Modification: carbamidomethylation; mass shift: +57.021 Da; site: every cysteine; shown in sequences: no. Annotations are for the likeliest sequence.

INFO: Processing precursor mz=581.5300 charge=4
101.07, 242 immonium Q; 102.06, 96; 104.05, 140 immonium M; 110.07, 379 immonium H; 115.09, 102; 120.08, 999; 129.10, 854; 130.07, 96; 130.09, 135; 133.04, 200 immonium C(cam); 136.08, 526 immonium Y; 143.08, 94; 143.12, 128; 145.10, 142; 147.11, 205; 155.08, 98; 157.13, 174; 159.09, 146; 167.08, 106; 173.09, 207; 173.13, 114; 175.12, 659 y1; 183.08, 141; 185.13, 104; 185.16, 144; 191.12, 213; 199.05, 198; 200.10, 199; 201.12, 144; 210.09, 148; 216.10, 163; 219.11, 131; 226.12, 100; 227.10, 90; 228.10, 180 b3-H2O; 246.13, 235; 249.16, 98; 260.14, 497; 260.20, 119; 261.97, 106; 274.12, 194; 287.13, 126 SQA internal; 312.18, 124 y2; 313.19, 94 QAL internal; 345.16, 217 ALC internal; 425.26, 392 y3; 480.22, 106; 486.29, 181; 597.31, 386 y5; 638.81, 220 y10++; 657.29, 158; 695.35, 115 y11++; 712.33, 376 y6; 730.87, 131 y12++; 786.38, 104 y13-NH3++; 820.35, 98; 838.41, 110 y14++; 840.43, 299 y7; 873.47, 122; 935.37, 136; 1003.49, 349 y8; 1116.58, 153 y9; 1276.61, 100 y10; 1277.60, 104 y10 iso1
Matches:
#1 GSTAAQMSQALCLYKDGDIHR selected as M+1: 90%
Elemental formula: C96H156N30O33S2
Calculated monoisotopic mass: 2321.0892 Da
Share of listed intensity explained: 43%
Bonds covered: 12 of 20
Taxon: Homo sapiens

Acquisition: The origin of the sample is Homo sapiens. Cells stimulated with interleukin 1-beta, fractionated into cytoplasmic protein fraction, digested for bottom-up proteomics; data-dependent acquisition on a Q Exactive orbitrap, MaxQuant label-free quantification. Enzyme: trypsin. Spectra were acquired by HCD fragmentation.